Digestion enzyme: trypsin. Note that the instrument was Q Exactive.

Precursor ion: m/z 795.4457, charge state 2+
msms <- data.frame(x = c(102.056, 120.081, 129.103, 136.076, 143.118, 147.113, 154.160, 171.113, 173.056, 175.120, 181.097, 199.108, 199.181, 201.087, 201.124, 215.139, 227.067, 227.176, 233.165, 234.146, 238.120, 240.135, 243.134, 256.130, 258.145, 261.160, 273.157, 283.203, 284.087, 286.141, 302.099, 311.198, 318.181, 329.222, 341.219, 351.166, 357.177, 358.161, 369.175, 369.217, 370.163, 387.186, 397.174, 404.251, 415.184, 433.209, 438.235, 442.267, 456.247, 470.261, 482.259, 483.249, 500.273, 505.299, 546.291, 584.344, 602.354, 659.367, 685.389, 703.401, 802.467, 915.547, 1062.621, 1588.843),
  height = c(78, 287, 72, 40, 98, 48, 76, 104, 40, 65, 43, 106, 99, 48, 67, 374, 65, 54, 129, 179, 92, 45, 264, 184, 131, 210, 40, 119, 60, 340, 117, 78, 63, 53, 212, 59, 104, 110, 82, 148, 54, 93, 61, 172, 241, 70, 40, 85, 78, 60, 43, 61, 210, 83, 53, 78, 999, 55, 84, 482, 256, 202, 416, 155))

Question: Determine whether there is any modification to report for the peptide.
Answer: The answer is no.

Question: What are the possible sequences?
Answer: LEDGIFLVTPTGISK (confidence 0.99)

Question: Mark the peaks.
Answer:
147.113 y1
234.146 y2
404.251 y4
505.299 y5
602.354 y6
703.401 y7
802.467 y8
915.547 y9
1062.621 y10
243.134 b2
358.161 b3
415.184 b4
129.103 y1-H2O
329.222 y3-H2O
584.344 y6-H2O
685.389 y7-H2O
397.174 b4-H2O
215.139 a2
387.186 a4
143.118 internal GI-CO
171.113 internal GI
173.056 internal DG
181.097 internal TP-H2O
199.108 internal TP
201.124 internal VT
233.165 internal IF-CO
238.120 internal PTG-H2O
240.135 internal GIS-H2O
256.130 internal PTG
258.145 internal GIS
261.160 internal IF
284.087 internal EDG-H2O
286.141 internal DGI
302.099 internal EDG
318.181 internal GIF
357.177 internal TPTG
433.209 internal DGIF
456.247 internal PTGIS
102.056 imm(E)
120.081 imm(F)

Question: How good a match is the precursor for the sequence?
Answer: The deviation from the calculated m/z of 795.4429 is +3.5 ppm.

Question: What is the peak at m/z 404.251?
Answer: The peak at m/z 404.251 belongs to y4, i.e. the last 4 residues (GISK), charge 1+.